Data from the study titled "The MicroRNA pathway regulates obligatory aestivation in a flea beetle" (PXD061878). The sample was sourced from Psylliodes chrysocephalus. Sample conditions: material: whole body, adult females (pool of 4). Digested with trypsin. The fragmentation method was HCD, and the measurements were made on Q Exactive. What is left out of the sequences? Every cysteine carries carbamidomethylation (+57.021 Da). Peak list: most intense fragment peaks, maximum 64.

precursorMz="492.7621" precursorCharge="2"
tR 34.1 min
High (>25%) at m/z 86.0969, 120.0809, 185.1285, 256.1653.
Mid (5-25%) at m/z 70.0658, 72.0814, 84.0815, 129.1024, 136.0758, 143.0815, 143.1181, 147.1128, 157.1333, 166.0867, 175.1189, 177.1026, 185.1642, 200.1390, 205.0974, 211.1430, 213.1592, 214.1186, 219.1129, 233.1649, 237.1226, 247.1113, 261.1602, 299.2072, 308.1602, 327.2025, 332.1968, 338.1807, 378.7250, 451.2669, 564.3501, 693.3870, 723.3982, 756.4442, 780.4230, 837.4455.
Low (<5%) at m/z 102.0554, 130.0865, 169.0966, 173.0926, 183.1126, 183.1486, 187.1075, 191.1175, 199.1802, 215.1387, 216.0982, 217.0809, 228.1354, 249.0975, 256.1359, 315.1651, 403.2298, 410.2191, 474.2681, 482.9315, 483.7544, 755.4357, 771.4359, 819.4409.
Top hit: FGSEILYR - secure
Modifications: none
Precursor mass error: +2.0 ppm
Intensity explained: 42%
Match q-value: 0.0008
Protein match: Apolipophorin (PSYICH_LOCUS3168, A0A9P0CET2)
Location: 752-759
Observed mass: 983.510 Da
Specificity: one end was not made by the enzyme
What each peak is: {"immonium L/I": 86.0969, "immonium E": 102.0554, "immonium F": 120.0809, "immonium Y": 136.0758, "y1": 175.1189, "a2": 177.1026, "b2": 205.0974, "internal SE": 217.0809, "y2": 338.1807, "y7-H2O²⁺": 410.2191, "y3": 451.2669, "precursor-H2O²⁺": 483.7544, "y4": 564.3501, "y5": 693.3870, "y6": 780.4230, "y7-H2O": 819.4409, "y7": 837.4455}